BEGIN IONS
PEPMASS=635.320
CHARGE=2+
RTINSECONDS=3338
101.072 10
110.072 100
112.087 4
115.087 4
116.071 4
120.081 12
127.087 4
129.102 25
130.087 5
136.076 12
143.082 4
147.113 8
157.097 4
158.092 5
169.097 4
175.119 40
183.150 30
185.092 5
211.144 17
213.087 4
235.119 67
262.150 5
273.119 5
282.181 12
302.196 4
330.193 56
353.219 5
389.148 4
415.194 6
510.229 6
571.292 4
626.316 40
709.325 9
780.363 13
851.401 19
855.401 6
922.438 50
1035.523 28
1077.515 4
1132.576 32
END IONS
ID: HPLAAAAQGYDR
Match probability: 0.99
Modified residues: none
Chemical formula: C55H84N18O17
Explained intensity: 85%
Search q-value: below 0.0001
Protein: Isoleucine--tRNA ligase (ileS, Q7WKD5)
Taxon: Bordetella bronchiseptica
Neutral mass: 1268.625 Da
Order not shown by the fragments: A7-Q8, G9-D11
Peak identities:
- Imm-Q, 101.072
- Imm-H, 110.072
- Imm-R-NH3, 112.087
- int AA-CO, 115.087
- Imm-Y, 136.076
- int AA, 143.082
- y(1)-NH3, 158.092
- y(1), 175.119
- int PL-CO, 183.150
- int PL, 211.144
- b(2), 235.119
- y(2)-NH3, 273.119
- int PLA, 282.181
- b(3)-H2O, 330.193
- int PLAA, 353.219
- y(4), 510.229
- parent-H2O²⁺, 626.316
- y(6), 709.325
- y(7), 780.363
- y(8), 851.401
- y(9), 922.438
- y(10), 1035.523
- b(11)-H2O, 1077.515
- y(11), 1132.576

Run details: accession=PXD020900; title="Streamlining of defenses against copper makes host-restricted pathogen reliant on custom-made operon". Sample from Bordetella bronchiseptica. The peptides result from digestion with trypsin. Recorded on Q Exactive.